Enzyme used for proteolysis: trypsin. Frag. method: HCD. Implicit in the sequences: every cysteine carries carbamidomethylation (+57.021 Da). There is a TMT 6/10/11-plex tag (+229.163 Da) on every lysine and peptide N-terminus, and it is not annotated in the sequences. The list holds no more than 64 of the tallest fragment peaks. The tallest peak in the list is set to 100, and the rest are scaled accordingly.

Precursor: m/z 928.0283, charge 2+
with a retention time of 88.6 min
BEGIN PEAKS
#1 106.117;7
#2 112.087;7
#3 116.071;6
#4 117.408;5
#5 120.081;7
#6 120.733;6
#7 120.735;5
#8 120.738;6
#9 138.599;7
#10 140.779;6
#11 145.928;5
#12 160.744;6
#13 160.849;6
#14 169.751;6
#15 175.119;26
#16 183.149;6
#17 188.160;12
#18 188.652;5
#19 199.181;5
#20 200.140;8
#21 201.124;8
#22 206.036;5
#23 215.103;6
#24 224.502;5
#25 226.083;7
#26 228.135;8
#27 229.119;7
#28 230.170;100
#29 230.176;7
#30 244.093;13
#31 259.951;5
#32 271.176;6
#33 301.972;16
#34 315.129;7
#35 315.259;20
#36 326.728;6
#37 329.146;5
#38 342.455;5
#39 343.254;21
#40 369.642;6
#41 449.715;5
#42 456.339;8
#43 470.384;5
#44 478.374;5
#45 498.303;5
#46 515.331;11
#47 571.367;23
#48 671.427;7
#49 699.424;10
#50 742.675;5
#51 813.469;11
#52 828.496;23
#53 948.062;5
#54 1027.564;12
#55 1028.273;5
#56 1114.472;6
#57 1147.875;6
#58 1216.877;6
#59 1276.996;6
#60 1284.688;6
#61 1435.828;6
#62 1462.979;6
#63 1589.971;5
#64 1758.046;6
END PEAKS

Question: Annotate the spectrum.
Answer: {"175.119": "y1 +R", "515.331": "y4 +NLI", "828.496": "y7 +LAE", "1284.688": "y11", "343.254": "b1 +L", "456.339": "b2 +L", "571.367": "b3 +D", "699.424": "b4 +Q", "813.469": "b5 +N", "1027.564": "b7 +VD", "271.176": "y2-NH3", "498.303": "y4-NH3", "315.259": "a1", "671.427": "a4", "315.129": "internal AEN", "329.146": "internal NVD", "112.087": "imm(R-NH3)", "230.170": "tag ion"}

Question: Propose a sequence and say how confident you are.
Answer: LLDQNVDLAENLIR, probability 0.99

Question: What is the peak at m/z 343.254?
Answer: m/z 343.254 is b1: the first residue (L), charge 1+.

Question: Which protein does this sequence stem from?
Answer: E3 SUMO-protein ligase NSE2 (cerv, Q9VXT3), residues 40 to 53.

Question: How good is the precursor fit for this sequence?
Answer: Using the theoretical m/z of 928.0280, one obtains an error of +0.4 ppm.

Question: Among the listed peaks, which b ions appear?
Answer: b1, b2, b3, b4, b5 and b7.